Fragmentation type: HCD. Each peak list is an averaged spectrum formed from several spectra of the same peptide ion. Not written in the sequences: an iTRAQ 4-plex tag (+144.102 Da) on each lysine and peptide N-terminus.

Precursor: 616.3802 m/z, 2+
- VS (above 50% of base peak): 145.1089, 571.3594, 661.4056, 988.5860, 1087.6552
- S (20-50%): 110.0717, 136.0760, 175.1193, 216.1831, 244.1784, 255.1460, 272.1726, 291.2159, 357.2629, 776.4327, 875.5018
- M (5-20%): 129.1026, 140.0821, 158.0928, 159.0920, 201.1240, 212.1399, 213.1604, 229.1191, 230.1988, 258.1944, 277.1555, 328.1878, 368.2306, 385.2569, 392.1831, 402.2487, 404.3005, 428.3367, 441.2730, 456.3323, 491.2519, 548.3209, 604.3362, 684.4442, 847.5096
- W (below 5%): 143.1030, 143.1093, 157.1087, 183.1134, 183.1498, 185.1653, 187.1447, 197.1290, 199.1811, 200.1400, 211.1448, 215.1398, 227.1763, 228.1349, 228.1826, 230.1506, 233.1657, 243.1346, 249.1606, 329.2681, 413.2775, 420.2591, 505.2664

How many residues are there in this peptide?
9 amino acid residues.

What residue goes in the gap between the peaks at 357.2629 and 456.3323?
Gap: 99.0694 | Match: valine (V) | Residue mass: 99.0684

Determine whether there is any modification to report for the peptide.
Negative.

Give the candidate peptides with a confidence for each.
1. VLVDIYIPR (prob. 0.99)

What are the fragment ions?
| m/z | ion |
|---|---|
| 136.0760 | imm(Y) |
| 145.1089 | whole tag |
| 157.1087 | y1-H2O |
| 158.0928 | y1-NH3 |
| 175.1193 | y1 |
| 183.1498 | int. IP-CO |
| 185.1653 | int. LV-CO |
| 201.1240 | int. DI-CO |
| 211.1448 | int. IP |
| 213.1604 | int. LV |
| 216.1831 | a1 |
| 229.1191 | int. DI |
| 244.1784 | b1 |
| 249.1606 | int. IY-CO |
| 255.1460 | y2-NH3 |
| 272.1726 | y2 |
| 277.1555 | int. IY |
| 328.1878 | int. LVD |
| 329.2681 | a2 |
| 357.2629 | b2 |
| 368.2306 | y3-NH3 |
| 385.2569 | y3 |
| 392.1831 | int. DIY |
| 428.3367 | a3 |
| 441.2730 | int. LVDI |
| 456.3323 | b3 |
| 491.2519 | int. VDIY |
| 505.2664 | int. DIYI |
| 548.3209 | y4 |
| 571.3594 | b4 |
| 661.4056 | y5 |
| 684.4442 | b5 |
| 776.4327 | y6 |
| 847.5096 | b6 |
| 875.5018 | y7 |
| 988.5860 | y8 |

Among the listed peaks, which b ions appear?
b1, b2, b3, b4, b5 and b6.

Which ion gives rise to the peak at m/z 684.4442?
m/z 684.4442, ion b5, the first 5 residues (VLVDI), charge 1+.

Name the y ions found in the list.
y1, y2, y3, y4, y5, y6, y7 and y8.